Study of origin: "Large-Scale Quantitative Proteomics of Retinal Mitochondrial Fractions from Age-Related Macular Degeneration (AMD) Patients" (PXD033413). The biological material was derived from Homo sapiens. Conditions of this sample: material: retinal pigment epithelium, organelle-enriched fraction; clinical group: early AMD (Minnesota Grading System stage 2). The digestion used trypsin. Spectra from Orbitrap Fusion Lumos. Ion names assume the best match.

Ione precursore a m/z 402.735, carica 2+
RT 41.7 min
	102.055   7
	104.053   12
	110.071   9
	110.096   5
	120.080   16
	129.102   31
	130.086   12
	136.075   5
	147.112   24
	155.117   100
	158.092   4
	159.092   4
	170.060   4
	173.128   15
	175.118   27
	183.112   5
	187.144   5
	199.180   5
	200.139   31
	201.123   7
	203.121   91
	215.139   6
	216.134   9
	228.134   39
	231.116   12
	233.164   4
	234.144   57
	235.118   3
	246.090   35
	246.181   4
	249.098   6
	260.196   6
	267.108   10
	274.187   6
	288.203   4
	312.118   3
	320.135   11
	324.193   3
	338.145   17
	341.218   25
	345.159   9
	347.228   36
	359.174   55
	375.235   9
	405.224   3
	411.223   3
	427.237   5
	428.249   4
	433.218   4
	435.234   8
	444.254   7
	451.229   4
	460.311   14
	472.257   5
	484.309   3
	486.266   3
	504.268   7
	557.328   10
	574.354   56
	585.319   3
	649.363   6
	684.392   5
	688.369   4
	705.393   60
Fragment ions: 104.053 (immonium M); 129.102 (y1-H2O); 130.086 (y1-NH3); 147.112 (y1); 173.128 (internal-IS-CO); 183.112 (internal-IS-H2O); 200.139 (internal-NL-CO); 201.123 (internal-IS); 203.121 (a2); 216.134 (y2-H2O); 228.134 (internal-NL); 231.116 (b2); 234.144 (y2); 246.090 (internal-MN); 341.218 (internal-NLI); 345.159 (b3); 347.228 (y3); 359.174 (internal-MNL); 428.249 (internal-NLIS); 460.311 (y4); 472.257 (internal-MNLI); 557.328 (y5-NH3); 574.354 (y5); 688.369 (y6-NH3); 705.393 (y6)
Proposed peptides:
* VMNLISK (prob. 99%)
Mods: none
Chemical formula: C35H65N9O10S
Calculated mass: 803.4575 Da
Bonds covered: 6 of 6
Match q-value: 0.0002
Order not shown by the fragments: none